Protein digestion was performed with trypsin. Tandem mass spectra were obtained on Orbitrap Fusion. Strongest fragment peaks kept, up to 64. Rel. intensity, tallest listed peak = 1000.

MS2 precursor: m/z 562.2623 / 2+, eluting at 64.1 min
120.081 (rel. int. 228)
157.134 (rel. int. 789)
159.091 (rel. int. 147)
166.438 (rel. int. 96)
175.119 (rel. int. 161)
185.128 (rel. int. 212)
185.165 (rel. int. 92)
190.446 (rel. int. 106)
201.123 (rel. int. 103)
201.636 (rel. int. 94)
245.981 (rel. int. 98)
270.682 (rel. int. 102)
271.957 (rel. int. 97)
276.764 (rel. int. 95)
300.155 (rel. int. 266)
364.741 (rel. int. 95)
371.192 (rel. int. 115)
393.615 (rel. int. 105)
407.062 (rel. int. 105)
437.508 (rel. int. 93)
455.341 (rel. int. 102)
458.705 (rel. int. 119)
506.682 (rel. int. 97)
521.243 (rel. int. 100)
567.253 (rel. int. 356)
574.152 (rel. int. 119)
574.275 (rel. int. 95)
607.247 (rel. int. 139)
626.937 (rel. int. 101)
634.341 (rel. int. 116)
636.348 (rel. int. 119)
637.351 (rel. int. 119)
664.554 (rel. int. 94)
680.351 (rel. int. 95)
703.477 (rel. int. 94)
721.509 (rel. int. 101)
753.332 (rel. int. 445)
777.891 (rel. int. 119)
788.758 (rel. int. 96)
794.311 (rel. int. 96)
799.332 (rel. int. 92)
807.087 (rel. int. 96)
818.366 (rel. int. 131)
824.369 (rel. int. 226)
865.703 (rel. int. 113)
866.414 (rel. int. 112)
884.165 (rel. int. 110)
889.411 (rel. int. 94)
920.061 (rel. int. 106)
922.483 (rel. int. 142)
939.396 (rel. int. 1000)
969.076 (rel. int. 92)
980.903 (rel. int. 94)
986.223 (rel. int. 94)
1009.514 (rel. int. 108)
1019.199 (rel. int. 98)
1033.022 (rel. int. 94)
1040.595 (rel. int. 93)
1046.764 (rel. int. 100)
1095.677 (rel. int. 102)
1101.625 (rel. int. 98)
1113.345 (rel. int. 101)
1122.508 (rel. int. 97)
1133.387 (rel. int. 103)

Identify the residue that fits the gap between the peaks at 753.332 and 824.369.
The peaks are 71.037 apart, matching alanine (A) with residue mass 71.037.

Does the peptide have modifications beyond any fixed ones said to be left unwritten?
No, nothing to report.

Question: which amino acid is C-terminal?
Arginine (R)

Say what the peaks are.
y1 = 175.119 | y4 = 567.253 | y5 = 753.332 | y6 = 824.369 | y7 = 939.396 | b2 = 185.128 | b3 = 300.155 | b4 = 371.192 | a2 = 157.134 | imm. W = 159.091

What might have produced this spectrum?
1. AIDAWYNDR [confident]